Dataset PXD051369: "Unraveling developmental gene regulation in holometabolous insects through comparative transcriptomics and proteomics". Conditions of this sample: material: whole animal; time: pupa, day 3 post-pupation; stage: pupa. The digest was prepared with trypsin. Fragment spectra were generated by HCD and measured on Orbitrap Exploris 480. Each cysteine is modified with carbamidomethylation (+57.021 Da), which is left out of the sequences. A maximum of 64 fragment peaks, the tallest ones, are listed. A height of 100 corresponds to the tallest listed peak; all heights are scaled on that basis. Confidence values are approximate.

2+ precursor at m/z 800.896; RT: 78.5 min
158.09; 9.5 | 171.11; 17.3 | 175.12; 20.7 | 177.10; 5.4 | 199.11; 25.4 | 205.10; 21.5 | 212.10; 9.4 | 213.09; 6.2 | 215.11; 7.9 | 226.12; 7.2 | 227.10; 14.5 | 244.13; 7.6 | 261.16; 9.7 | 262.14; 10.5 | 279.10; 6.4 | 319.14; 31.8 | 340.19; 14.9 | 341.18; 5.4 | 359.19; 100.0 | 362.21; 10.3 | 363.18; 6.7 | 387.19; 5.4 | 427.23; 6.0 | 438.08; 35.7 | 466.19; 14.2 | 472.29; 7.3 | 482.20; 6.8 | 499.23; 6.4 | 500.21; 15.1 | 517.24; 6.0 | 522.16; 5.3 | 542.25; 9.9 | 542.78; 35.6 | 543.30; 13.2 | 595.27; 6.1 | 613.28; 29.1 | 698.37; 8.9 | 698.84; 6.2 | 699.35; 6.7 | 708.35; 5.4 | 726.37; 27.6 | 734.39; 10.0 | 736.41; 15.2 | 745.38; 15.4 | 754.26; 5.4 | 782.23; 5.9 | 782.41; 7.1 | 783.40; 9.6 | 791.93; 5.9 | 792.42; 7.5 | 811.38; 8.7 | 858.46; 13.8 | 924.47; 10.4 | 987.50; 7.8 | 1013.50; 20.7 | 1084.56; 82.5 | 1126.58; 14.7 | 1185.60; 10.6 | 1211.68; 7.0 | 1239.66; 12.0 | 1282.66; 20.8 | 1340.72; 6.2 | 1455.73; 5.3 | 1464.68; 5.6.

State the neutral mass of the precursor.
1599.777 Da [(m/z − 1.00728) × 2].

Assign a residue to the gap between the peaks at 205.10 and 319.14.
Delta = 114.04; match: asparagine (N) (residue mass 114.04).

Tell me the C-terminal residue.
K, lysine.

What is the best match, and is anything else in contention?
FGNPTPEISDAIPDK
Confidence in the match: 99%

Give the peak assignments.
171.11 internal PT-CO
177.10 a2
199.11 internal PT
205.10 b2
212.10 internal NP
213.09 internal PD
227.10 internal PE
244.13 y2-H2O
262.14 y2
319.14 b3
340.19 internal PEI
341.18 y3-H2O
359.19 y3
387.19 internal ISDA
499.23 b5-H2O
500.21 b5-NH3
517.24 b5
542.25 internal PEISD
542.78 y10^2+
613.28 internal PEISDA
745.38 y7
858.46 y8
987.50 y9
1084.56 y10
1185.60 y11
1282.66 y12

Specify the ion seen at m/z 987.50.
What appears at m/z 987.50 is y9, namely the last 9 residues (EISDAIPDK), charge 1+.

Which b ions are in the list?
b2, b3 and b5.